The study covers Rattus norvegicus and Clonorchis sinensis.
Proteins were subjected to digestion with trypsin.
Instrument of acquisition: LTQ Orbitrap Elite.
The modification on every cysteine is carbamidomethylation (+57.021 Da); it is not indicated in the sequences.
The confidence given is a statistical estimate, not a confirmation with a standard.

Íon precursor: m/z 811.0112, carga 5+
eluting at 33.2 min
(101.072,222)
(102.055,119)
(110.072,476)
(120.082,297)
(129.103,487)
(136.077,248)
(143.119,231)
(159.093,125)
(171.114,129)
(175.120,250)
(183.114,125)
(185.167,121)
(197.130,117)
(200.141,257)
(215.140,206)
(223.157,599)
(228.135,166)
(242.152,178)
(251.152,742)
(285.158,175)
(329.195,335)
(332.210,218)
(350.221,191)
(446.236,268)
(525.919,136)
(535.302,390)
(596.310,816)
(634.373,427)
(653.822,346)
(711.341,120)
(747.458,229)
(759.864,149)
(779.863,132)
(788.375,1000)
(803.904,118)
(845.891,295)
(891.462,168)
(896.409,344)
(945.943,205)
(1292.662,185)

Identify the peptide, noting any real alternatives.
* HLVNAVLTEDEAKADALEIQVTDGPDDKGDMFQRPGR (99%)

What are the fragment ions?
175.120: y1, 329.195: y3, 891.462: y7, 446.236: y7++, 596.310: y10++, 653.822: y11++, 711.341: y12++, 759.864: y13++, 788.375: y14++, 525.919: y14+++, 845.891: y15++, 896.409: y16++, 945.943: y17++, 251.152: b2, 350.221: b3, 535.302: b5, 634.373: b6, 747.458: b7, 1292.662: b12, 803.904: b15++, 779.863: y14-NH3++, 332.210: b3-H2O, 223.157: a2, 143.119: internal-AV-CO, 171.114: internal-AV, 197.130: internal-LT-H2O, 200.141: internal-AK, 215.140: internal-LT, 228.135: internal-QV, 242.152: internal-IQ, 285.158: internal-VNA, 101.072: imm Q, 102.055: imm E, 110.072: imm H, 120.082: imm F